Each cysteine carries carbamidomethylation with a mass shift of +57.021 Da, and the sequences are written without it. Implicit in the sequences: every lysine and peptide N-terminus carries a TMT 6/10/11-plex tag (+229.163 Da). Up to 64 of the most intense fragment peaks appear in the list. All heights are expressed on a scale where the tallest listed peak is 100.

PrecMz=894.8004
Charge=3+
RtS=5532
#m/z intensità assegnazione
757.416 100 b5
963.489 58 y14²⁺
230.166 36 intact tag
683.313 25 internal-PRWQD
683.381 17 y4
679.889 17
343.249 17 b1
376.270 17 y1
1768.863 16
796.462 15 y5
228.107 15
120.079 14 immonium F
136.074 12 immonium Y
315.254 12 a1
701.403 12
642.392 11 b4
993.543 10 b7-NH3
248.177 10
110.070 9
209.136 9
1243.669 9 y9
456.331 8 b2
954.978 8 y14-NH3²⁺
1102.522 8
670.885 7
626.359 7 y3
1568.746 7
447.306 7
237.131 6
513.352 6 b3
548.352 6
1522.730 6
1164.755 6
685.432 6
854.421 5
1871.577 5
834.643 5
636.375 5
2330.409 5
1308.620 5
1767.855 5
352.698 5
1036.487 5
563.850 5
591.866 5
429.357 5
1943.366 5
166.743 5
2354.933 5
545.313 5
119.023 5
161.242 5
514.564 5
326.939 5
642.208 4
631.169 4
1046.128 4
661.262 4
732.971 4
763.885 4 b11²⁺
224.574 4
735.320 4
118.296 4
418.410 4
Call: ILGEDPRWQDSNFVLGSYK
Match probability: 0.99
Molecular formula: C117[13C]8H190N28[15N]2O35
Calculated mass: 2681.4219 Da
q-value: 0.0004
From protein: Putative E3 ubiquitin-protein ligase UNKL (Unkl, Q5FWH2)
Residues: 191-209
Taxon: Mus musculus
Neutral mass: 2681.379 Da

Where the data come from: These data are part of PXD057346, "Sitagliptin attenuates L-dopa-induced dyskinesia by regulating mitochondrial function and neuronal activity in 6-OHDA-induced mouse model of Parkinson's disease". Species of origin: Mus musculus. Experimental condition: run type: fraction series; material: striatum; mixed conditions: vehicle + L-dopa and sitagliptin + L-dopa; fraction: fraction 11. The digest was prepared with trypsin. MS instrument: Orbitrap Exploris 240 | fragmentation: HCD.